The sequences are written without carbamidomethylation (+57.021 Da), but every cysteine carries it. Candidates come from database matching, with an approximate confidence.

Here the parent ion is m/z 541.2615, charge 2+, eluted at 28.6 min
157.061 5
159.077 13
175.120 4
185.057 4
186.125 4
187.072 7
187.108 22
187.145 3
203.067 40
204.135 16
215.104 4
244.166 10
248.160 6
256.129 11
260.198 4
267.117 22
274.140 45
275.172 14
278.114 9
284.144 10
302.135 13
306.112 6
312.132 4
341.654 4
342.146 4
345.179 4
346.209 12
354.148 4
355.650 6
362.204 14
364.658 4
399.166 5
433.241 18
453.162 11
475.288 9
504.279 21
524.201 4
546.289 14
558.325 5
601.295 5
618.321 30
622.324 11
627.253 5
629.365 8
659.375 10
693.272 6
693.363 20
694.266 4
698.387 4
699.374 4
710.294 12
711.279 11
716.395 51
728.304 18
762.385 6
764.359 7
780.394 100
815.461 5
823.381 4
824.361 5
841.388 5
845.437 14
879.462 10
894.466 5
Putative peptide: SDVSAM(+15.99)INTK
Reliability: very strong, 99%
PTMs: oxidation on M6; Calculated mass: 1080.5121 Da; Cleavages seen: 7 of 9; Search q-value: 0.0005; Source protein: ATP synthase subunit b', chloroplastic (ATPF2, A8J785); Location: 137-146; Species: Chlamydomonas reinhardtii; Order taken from the database: S1-D2, T9-K10
Annotated peaks: 248.160 (y2), 362.204 (y3), 475.288 (y4), 622.324 (y5), 693.363 (y6), 780.394 (y7), 879.462 (y8), 203.067 (b2), 302.135 (b3), 345.179 (y3-NH3), 558.325 (y5-CH4SO), 629.365 (y6-CH4SO), 716.395 (y7-CH4SO), 762.385 (y7-H2O), 815.461 (y8-CH4SO), 185.057 (b2-H2O), 274.140 (a3), 306.112 (SAM(+15.99) internal)

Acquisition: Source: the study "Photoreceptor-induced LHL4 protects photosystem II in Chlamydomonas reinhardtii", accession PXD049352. Sample origin: Chlamydomonas reinhardtii. Cleaved with trypsin. Mass spectrometer used: Orbitrap Exploris 480.